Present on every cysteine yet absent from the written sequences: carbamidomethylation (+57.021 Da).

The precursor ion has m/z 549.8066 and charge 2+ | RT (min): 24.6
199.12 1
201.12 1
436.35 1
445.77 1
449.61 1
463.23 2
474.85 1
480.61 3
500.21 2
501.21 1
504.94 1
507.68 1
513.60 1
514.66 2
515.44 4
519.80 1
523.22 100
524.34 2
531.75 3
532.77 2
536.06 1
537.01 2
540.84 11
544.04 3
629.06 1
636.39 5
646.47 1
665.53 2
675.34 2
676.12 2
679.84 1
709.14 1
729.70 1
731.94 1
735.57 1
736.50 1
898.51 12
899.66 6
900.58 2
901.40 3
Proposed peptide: VTYVISTSTK (prob. 0.99)
Modifications: none; Elemental formula: C49H83N11O17; Calculated monoisotopic mass: 1097.5968 Da; Bonds covered: 4 of 9; Neutral mass: 1097.599 Da
Explained peaks: 523.22 is y5; 898.51 is y8; 540.84 is precursor-H2O²⁺; 899.66 is y8 isotope; 636.39 is y6; 463.23 is b4; 500.21 is y9²⁺; 524.34 is y5 isotope

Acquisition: Derived from Eubacterium limosum. Sample conditions: strain: ATCC 8486; genome: CP019962.1; material: cells; treatment: gamma-butyrobetaine as growth substrate; dose: 50 mM; medium: defined anaerobic low salt medium. Proteins were subjected to digestion with trypsin. Instrument | Orbitrap Fusion. Fragments were measured at unit resolution, so match them within 0.5 m/z.